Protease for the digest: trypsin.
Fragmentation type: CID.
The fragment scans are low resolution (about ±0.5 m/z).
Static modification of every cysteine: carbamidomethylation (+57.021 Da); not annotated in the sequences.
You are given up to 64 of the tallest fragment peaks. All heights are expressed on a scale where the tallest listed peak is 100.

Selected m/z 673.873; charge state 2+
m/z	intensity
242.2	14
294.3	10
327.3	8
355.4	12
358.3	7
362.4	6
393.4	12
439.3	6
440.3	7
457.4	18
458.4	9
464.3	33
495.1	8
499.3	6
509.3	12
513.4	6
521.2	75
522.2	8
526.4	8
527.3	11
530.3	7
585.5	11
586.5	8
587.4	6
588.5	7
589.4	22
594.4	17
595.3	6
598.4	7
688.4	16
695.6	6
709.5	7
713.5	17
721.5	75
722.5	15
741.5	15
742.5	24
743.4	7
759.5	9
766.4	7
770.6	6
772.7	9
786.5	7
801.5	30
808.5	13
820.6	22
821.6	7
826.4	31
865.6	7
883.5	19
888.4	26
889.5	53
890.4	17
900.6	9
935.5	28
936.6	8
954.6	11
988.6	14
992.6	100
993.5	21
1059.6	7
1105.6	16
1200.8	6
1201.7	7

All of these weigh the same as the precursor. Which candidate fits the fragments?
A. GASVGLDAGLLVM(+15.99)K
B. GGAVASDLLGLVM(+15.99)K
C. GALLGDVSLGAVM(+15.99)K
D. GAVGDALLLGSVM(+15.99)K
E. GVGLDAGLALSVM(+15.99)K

Option C, GALLGDVSLGAVM(+15.99)K. Matched b and y ions by option: 4 for A, 4 for B, 17 for C, 4 for D and 6 for E.

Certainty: 99%
Annotated peaks: 992.6 [y10]; 521.2 [y5]; 721.5 [y7]; 464.3 [y4]; 826.4 [b9]; 935.5 [y9]; 820.6 [y8]; 993.5 [y10 isotope]; 883.5 [b10]; 713.5 [b8]; 1105.6 [y11]; 722.5 [y7 isotope]; 242.2 [b3]; 808.5 [b9-H2O]; 509.3 [b6-H2O]; 355.4 [b4]; 393.4 [y3]; 954.6 [b11]; 527.3 [b6]; 294.3 [y2]; 522.2 [y5 isotope]; 327.3 [a4]; 1201.7 [y12-NH3]; 598.4 [a7]; 821.6 [y8 isotope]; 865.6 [b10-H2O]; 695.6 [b8-H2O]; 499.3 [a6]